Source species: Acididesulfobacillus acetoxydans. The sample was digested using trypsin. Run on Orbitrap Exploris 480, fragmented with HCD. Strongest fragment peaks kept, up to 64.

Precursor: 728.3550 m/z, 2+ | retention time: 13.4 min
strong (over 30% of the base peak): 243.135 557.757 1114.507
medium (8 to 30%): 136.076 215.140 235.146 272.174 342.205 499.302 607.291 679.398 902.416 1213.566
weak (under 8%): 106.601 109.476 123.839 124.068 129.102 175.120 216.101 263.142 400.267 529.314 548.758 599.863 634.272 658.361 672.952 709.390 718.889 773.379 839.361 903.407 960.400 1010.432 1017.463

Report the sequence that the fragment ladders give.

Converting the precursor at m/z 728.3550 (2+) to neutral mass gives 1454.695 Da.

We read the y series from the C-terminus, starting from water plus a proton (19.018):
y1 175.120: +156.102 = R
y2 272.174: +97.054 = P
y3 400.267: +128.093 = K
y4 529.314: +129.047 = E
y5 658.361: +129.047 = E
y6 773.379: +115.018 = D
y7 902.416: +129.037 = E
y8 1017.463: +115.047 = D
y9 1114.507: +97.044 = P
y10 1213.566: +99.059 = V
Final y -> MH+: 242.14 = maybe E + L/I, or K + N; order not shown

b ions read from the N-terminal end; the starting point is a proton (1.007):
b2 243.135: +242.128 = maybe E + L/I, or K + N; order not shown
b3 342.205: +99.070 = V

Partial sequence: (242.128 Da)VPDEDEEKPR.

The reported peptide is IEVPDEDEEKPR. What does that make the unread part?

242.128 Da is IE, whose residues add up to 242.127.
Whole peptide: calculated 1454.689 Da, measured 1454.695.

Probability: 99%
Ion assignments:
mz,ion
1114.507,y9
557.757,y9 2+
243.135,b2
607.291,y10 2+
215.140,a2
1213.566,y10
272.174,y2
342.205,b3
902.416,y7
658.361,y5
175.120,y1
773.379,y6
1017.463,y8
400.267,y3
548.758,y9-H2O 2+
529.314,y4